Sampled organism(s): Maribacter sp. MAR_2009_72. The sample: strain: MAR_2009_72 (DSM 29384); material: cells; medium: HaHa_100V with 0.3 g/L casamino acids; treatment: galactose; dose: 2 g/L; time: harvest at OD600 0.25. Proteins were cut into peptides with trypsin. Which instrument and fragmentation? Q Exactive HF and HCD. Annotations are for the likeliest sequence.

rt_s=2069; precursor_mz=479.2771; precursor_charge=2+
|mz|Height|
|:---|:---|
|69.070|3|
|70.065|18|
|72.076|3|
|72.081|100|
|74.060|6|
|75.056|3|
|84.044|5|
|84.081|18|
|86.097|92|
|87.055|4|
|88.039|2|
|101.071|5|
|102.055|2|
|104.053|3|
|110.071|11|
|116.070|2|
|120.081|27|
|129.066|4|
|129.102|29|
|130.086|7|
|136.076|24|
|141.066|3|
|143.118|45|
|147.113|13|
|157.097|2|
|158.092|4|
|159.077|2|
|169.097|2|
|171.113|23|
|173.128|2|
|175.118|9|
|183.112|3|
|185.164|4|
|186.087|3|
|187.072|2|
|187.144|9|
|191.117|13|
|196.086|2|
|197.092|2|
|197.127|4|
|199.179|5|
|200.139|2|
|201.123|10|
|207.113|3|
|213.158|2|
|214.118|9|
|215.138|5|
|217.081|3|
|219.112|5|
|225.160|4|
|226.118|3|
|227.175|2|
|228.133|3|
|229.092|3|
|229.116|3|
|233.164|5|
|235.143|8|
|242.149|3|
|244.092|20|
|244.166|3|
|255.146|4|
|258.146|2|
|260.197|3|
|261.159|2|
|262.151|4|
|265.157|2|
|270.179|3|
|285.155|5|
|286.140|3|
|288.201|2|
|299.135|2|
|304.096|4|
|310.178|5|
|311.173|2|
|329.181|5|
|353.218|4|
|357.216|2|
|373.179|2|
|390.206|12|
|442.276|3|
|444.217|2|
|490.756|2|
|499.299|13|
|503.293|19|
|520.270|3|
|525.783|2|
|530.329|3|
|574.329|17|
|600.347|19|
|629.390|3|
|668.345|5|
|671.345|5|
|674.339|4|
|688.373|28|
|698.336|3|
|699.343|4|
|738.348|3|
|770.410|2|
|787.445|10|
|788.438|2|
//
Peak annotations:
175.118 → y1 +R
262.151 → y2 +S
390.206 → y3 +Q
503.293 → y4 +L
574.329 → y5 +A
688.373 → y6 +N
787.445 → y7 +V
171.113 → b2 +GI
270.179 → b3 +V
158.092 → y1-NH3
373.179 → y3-NH3
671.345 → y6-NH3
770.410 → y7-NH3
143.118 → a2
185.164 → int. IV-CO
186.087 → int. NA
213.158 → int. IV
214.118 → int. VN
242.149 → int. LQ
285.155 → int. VNA
311.173 → int. LQS-H2O
329.181 → int. LQS
72.081 → imm. V
84.044 → imm. Q-NH3
86.097 → imm. L/I
87.055 → imm. N
101.071 → imm. Q
Best match: GIVNALQSR
Conf.: high, 99%
Modifications: none; Precursor mass error: -0.7 ppm; Intensity explained: 50%; Cleavages seen: 7 of 8; Order not shown by the fragments: G1-I2
Probably co-isolated: AGDITGGLPR/2 at m/z 478.76, with b2 129.066, b3 244.092, y4 442.276, y5 499.299, y6 600.347